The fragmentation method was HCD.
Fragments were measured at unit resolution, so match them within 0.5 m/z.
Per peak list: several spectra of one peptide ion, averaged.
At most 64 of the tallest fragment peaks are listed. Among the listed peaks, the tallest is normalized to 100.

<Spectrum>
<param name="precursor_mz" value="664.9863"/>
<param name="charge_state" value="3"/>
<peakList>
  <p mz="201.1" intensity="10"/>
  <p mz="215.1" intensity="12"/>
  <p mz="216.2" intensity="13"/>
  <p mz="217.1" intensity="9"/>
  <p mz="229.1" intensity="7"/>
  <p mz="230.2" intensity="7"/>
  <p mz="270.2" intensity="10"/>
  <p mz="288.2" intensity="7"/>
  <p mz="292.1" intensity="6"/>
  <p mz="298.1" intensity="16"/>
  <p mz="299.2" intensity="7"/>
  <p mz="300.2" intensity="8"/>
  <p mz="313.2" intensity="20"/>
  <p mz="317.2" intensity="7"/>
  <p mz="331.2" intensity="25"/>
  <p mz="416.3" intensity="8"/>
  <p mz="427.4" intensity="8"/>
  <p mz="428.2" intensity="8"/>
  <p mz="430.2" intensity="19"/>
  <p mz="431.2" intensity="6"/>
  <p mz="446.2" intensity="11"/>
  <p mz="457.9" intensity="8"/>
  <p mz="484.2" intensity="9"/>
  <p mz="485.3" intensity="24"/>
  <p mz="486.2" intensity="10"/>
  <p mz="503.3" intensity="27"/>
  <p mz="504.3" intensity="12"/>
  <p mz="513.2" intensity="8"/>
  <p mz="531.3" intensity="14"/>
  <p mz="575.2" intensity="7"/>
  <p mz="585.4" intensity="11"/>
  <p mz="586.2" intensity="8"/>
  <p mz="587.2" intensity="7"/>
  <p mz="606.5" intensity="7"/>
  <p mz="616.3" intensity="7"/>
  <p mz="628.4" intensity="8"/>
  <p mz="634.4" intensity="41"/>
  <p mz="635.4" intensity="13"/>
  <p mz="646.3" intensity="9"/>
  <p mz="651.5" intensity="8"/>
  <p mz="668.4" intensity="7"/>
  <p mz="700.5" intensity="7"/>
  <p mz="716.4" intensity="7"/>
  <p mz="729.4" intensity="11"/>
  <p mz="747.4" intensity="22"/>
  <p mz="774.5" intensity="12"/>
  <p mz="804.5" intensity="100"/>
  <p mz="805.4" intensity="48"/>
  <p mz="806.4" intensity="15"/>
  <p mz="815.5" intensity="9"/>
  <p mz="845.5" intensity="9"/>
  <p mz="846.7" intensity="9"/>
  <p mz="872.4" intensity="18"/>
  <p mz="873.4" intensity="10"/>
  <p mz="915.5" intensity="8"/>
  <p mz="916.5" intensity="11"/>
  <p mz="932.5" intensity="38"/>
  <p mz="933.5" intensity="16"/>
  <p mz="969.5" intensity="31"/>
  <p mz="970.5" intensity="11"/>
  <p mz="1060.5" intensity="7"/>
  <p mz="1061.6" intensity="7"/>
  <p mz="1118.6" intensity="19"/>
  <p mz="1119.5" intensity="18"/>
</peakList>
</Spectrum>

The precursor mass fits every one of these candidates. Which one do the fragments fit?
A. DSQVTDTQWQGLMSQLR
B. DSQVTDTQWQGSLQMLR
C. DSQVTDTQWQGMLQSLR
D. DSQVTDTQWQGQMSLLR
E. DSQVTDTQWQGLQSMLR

A, peptide DSQVTDTQWQGLMSQLR. Number of matched b and y ions: 14 for A, 10 for B, 12 for C, 11 for D and 12 for E.

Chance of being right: 99%
Annotation:
270.2 y2-H2O
288.2 y2
313.2 b3-H2O
331.2 b3
416.3 y3
430.2 b4
431.2 b4 isotope
457.9 y8-H2O(2+)
485.3 y4-H2O
486.2 y4-H2O isotope
503.3 y4
504.3 y4 isotope
513.2 b5-H2O
531.3 b5
616.3 y5-H2O
634.4 y5
635.4 y5 isotope
646.3 b6
729.4 y6-H2O
747.4 y6
804.5 y7
805.4 y7 isotope
915.5 y8-NH3
932.5 y8
933.5 y8 isotope
1118.6 y9